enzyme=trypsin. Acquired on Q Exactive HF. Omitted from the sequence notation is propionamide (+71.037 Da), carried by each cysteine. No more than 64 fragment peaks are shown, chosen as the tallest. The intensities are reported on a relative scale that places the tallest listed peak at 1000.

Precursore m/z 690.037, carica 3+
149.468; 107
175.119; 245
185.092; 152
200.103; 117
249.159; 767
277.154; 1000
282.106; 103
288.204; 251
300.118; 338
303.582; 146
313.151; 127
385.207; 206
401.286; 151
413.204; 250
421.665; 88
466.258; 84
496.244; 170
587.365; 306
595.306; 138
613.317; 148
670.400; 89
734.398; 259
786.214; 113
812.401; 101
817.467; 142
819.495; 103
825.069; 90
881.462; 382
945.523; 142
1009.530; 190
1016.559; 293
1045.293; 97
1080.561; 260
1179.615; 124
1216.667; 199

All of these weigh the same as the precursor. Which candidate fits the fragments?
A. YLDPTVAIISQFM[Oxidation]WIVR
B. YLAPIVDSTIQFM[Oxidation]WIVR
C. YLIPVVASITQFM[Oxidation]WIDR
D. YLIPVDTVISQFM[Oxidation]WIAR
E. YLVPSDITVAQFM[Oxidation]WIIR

The answer is E.

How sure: very strong
Assignments: y1 175.119, internal PS 185.092, internal AQ 200.103, a2 249.159, b2 277.154, internal PSD-H2O 282.106, y2 288.204, internal PSD 300.118, y3 401.286, internal PSDI 413.204, y4 587.365, internal PSDITV 613.317, y5-CH4SO 670.400, y5 734.398, y6-CH4SO 817.467, y6 881.462, y7-CH4SO 945.523, y7 1009.530, y8-CH4SO 1016.559, y8 1080.561, y9 1179.615